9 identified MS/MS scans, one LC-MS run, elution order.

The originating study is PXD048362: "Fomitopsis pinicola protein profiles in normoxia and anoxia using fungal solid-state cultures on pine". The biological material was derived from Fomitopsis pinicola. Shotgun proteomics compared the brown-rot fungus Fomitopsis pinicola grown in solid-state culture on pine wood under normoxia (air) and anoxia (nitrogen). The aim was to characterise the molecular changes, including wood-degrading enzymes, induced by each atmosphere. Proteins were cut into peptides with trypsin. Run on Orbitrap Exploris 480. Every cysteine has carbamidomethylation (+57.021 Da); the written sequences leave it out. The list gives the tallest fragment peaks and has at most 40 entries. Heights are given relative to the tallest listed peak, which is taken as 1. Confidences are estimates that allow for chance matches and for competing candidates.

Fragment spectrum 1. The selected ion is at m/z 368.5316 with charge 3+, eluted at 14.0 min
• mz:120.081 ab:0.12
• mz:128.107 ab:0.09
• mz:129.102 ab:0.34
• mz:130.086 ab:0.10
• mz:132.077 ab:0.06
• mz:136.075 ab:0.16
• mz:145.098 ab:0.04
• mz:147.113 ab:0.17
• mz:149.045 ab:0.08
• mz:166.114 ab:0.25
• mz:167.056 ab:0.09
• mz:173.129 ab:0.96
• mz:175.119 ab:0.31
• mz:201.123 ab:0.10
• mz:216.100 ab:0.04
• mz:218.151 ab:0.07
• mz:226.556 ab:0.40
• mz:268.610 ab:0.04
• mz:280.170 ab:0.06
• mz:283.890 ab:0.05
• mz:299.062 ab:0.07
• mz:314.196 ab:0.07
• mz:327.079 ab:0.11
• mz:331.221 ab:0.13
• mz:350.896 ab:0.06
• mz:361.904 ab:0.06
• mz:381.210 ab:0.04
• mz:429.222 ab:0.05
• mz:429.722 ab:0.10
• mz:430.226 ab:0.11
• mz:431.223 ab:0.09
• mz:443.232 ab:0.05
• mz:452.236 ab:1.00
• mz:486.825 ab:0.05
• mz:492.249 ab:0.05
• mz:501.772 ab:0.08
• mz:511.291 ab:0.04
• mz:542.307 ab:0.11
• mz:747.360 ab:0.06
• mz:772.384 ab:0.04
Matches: {"TVGGTELDRR": "secure"}
Labelled peaks: 166.11 is y2 2+, 173.13 is a2, 175.12 is y1, 201.12 is b2, 216.10 is int GGT, 280.17 is y4 2+, 314.20 is y2-NH3, 331.22 is y2, 429.22 is y3-NH3, 443.23 is y8-H2O 2+, 452.24 is y8 2+, 501.77 is y9 2+, 542.31 is y4-NH3

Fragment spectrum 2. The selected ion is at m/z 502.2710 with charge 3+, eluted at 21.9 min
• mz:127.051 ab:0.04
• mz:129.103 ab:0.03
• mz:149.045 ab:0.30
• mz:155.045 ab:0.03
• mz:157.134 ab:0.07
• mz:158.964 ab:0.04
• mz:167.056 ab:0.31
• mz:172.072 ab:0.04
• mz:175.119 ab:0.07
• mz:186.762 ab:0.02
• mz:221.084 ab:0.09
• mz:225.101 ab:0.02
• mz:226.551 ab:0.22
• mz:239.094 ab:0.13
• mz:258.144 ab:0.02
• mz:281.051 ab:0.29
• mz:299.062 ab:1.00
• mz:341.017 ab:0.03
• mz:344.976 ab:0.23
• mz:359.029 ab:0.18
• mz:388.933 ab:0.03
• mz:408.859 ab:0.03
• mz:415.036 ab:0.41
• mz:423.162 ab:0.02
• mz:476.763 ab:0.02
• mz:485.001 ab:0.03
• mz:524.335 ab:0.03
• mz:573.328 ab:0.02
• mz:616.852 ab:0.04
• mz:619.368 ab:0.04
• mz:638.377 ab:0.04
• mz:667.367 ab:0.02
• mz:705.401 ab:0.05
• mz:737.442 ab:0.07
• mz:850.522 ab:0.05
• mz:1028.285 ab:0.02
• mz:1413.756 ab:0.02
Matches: {"GNTSASHIVNHLVR": "probable"}
Labelled peaks: 155.05 is b2-NH3, 172.07 is b2, 175.12 is y1, 524.34 is y4, 573.33 is y10 2+, 616.85 is y11 2+, 638.38 is y5, 667.37 is y12 2+, 737.44 is y6, 850.52 is y7

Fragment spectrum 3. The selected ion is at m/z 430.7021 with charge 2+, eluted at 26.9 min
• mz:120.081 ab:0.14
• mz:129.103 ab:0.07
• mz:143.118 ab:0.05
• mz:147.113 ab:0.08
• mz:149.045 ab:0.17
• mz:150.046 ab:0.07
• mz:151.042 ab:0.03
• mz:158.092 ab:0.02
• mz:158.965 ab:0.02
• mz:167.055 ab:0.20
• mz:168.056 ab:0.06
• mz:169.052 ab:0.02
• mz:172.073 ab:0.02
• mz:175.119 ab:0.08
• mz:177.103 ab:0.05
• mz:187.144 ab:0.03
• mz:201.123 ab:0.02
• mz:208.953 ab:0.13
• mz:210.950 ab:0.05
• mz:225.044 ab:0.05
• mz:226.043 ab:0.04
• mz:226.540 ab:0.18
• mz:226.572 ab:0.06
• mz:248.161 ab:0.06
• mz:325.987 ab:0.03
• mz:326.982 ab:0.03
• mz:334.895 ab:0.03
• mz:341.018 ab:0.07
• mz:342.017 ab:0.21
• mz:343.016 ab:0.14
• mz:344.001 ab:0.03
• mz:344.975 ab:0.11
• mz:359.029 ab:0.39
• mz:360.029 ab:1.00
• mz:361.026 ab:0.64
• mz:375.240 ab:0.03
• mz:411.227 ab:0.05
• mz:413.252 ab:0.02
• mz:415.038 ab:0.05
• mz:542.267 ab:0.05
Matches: {"GGGFMYTK": "probable"}
Labelled peaks: 120.08 is imm. F, 129.10 is y1-H2O, 147.11 is y1, 172.07 is b3, 248.16 is y2, 411.23 is y3, 542.27 is y4

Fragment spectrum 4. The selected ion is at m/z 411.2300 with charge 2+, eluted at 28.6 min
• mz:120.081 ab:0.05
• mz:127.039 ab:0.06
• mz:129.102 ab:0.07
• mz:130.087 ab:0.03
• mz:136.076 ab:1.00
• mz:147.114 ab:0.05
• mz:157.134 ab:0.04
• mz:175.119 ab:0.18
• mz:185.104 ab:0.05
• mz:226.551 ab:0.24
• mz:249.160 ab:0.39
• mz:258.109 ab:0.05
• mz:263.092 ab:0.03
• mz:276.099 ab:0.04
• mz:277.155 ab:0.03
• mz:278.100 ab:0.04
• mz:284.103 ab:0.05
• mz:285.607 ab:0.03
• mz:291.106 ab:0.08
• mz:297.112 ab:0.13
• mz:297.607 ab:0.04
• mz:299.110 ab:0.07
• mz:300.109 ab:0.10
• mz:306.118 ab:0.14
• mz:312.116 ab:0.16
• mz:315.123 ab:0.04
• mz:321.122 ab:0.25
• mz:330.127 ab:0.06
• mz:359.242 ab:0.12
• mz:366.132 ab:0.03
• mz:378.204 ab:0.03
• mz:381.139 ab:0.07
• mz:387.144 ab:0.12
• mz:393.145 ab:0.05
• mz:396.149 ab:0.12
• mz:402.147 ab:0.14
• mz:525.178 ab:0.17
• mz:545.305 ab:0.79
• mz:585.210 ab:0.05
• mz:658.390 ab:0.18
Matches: {"YLGEAIR": "probable"}
Labelled peaks: 136.08 is imm. Y, 175.12 is y1, 249.16 is a2, 258.11 is int GEA, 277.16 is b2, 359.24 is y3, 545.31 is y5, 658.39 is y6

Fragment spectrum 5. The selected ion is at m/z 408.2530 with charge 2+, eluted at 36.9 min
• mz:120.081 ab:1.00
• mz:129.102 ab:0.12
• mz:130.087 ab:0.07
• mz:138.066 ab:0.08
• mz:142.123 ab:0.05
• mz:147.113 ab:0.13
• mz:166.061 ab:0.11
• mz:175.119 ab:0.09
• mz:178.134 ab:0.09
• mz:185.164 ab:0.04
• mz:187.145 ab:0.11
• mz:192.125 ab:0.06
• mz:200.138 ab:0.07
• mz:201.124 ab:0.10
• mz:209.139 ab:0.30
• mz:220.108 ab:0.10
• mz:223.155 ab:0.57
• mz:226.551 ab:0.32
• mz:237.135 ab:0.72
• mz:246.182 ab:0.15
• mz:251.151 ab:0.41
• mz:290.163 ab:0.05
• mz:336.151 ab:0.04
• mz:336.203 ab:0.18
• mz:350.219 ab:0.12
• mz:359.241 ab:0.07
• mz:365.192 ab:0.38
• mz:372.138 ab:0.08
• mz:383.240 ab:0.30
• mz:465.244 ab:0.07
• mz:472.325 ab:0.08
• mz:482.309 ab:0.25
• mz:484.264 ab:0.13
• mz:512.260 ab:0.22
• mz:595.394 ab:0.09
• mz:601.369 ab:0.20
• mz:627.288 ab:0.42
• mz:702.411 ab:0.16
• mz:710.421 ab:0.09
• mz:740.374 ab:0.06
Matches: {"LTEIALR": "probable"}
Labelled peaks: 175.12 is y1, 187.15 is a2, 359.24 is y3, 472.33 is y4, 601.37 is y5, 702.41 is y6

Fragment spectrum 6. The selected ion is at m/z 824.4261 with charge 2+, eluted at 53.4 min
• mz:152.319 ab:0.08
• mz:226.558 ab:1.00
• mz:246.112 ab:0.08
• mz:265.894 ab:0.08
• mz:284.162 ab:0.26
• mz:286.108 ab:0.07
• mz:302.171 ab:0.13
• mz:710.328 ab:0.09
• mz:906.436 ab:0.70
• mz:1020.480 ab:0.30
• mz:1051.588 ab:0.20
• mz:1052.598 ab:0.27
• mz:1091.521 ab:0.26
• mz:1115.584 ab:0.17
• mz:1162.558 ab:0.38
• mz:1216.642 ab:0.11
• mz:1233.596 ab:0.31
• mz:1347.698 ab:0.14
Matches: {"TSILAAANPVGSNYNR": "probable"}
Labelled peaks: 284.16 is b3-H2O, 302.17 is b3, 710.33 is y6, 906.44 is y8, 1020.48 is y9, 1091.52 is y10, 1162.56 is y11, 1233.60 is y12

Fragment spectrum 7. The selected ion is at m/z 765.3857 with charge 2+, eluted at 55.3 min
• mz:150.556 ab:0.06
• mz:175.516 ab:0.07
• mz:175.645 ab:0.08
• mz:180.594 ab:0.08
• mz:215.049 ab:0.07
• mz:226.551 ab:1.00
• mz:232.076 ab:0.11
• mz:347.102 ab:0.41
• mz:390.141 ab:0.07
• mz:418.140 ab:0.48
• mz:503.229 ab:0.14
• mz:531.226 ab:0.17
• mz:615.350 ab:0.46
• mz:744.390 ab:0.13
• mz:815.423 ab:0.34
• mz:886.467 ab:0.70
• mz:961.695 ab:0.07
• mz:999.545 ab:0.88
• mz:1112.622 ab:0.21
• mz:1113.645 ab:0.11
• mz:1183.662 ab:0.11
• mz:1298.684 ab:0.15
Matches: {"ACDAIIAAEPEITR": "secure"}
Labelled peaks: 232.08 is b2, 347.10 is b3, 390.14 is a4, 418.14 is b4, 503.23 is a5, 531.23 is b5, 615.35 is y5, 744.39 is y6, 815.42 is y7, 886.47 is y8, 999.55 is y9, 1112.62 is y10, 1183.66 is y11, 1298.68 is y12

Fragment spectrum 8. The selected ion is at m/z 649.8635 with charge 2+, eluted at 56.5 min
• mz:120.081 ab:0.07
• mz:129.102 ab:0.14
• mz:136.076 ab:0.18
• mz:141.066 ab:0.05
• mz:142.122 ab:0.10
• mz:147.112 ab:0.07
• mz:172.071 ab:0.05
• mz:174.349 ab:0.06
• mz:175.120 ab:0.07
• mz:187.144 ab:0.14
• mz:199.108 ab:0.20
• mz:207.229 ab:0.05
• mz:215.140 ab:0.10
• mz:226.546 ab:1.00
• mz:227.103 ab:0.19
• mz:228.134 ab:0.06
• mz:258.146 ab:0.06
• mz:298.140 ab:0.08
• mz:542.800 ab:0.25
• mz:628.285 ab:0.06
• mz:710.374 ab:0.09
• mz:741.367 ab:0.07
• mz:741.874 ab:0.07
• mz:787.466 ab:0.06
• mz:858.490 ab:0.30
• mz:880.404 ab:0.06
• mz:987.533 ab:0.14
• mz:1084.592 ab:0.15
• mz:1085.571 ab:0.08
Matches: {"LTPEAAEVLVEK": "probable"}
Labelled peaks: 129.10 is y1-H2O, 147.11 is y1, 187.14 is a2, 215.14 is b2, 258.15 is y2-H2O, 298.14 is int PEA, 542.80 is y10 2+, 787.47 is y7, 858.49 is y8, 987.53 is y9, 1084.59 is y10

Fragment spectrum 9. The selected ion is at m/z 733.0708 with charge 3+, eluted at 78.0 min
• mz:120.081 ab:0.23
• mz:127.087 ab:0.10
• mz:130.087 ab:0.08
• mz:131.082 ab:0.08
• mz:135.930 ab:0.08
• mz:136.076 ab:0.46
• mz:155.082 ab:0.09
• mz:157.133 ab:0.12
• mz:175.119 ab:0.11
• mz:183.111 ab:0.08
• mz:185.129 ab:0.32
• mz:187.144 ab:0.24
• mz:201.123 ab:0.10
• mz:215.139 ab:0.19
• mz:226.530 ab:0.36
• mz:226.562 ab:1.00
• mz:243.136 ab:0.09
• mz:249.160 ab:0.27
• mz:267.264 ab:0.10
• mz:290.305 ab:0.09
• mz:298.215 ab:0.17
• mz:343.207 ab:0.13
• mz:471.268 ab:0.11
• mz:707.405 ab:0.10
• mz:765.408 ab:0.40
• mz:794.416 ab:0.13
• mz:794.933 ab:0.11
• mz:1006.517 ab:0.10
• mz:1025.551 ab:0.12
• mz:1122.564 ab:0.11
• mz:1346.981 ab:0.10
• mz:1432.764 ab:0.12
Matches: {"IAIIEAGPPTLDDLAHVQPAR": "probable"}
Labelled peaks: 157.13 is a2, 175.12 is y1, 185.13 is b2, 298.22 is b3, 343.21 is y3, 471.27 is y4, 707.41 is y6, 765.41 is y14 2+, 1432.76 is y13